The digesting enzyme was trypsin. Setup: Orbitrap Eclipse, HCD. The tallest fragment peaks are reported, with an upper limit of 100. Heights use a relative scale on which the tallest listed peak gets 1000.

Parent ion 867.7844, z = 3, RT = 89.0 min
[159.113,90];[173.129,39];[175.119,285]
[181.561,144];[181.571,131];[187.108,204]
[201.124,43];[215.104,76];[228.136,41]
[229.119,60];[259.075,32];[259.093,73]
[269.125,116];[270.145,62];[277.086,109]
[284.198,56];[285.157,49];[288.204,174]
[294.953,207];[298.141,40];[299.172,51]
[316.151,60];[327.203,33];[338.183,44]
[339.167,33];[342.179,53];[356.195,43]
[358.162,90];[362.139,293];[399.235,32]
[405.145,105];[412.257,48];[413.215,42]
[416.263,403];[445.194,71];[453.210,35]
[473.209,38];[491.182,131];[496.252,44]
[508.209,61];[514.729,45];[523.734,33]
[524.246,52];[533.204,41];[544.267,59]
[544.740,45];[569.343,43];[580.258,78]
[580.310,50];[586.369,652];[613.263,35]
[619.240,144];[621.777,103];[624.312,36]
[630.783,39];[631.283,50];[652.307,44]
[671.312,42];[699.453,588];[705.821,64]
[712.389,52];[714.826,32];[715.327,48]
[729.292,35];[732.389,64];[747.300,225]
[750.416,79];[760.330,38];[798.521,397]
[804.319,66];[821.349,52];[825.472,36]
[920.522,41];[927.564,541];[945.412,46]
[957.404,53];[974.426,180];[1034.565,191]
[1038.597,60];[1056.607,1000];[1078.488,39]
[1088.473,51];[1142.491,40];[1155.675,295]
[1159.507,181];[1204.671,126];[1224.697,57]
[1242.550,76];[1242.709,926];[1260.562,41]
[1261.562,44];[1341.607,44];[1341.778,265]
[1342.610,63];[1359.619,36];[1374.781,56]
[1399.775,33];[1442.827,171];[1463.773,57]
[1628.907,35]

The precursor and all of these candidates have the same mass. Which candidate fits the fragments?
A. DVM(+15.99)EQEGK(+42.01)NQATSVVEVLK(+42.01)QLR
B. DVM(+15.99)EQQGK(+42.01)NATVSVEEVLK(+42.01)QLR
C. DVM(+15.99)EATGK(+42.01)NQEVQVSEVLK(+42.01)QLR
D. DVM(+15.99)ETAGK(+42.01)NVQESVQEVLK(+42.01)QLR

Selected: B, DVM(+15.99)EQQGK(+42.01)NATVSVEEVLK(+42.01)QLR. The matched b and y ions number 11 for A, 26 for B, 11 for C and 10 for D.

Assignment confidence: 90%
Annotation: 173.13 = TV-28 internal | 175.12 = y1 | 187.11 = a2 | 201.12 = TV internal | 215.10 = b2 | 228.14 = GK(+42.01) internal | 229.12 = VE internal | 259.08 = M(+15.99)E-18 internal | 259.09 = EE internal | 277.09 = M(+15.99)E internal | 284.20 = LK(+42.01) internal | 285.16 = K(+42.01)N internal | 288.20 = y2 | 298.14 = b3-64 | 299.17 = K(+42.01)Q internal | 316.15 = SVE internal | 342.18 = GK(+42.01)N internal | 356.20 = QGK(+42.01) internal | 358.16 = VEE internal | 362.14 = b3 | 399.24 = y3-17 | 405.15 = M(+15.99)EQ internal | 412.26 = LK(+42.01)Q internal | 413.22 = GK(+42.01)NA internal | 416.26 = y3 | 445.19 = SVEE internal | 491.18 = b4 | 533.20 = M(+15.99)EQQ internal | 544.74 = b9(2+) | 569.34 = y4-17 | 580.26 = b10(2+) | 586.37 = y4 | 619.24 = b5 | 621.78 = b11-18(2+) | 630.78 = b11(2+) | 631.28 = b11(2+) 13C | 671.31 = b12-18(2+) | 699.45 = y5 | 714.83 = b13-18(2+) | 715.33 = b13-18(2+) 13C | 729.29 = b6-18 | 747.30 = b6 | 798.52 = y6 | 804.32 = b7 | 927.56 = y7 | 957.40 = b8-17 | 974.43 = b8 | 1038.60 = y8-18 | 1056.61 = y8 | 1088.47 = b9 | 1142.49 = b10-17 | 1155.68 = y9 | 1159.51 = b10 | 1224.70 = y10-18 | 1242.55 = b11-18 | 1242.71 = y10 | 1260.56 = b11 | 1261.56 = b11 13C | 1341.61 = b12-18 | 1341.78 = y11 | 1342.61 = b12-17 | 1359.62 = b12 | 1442.83 = y12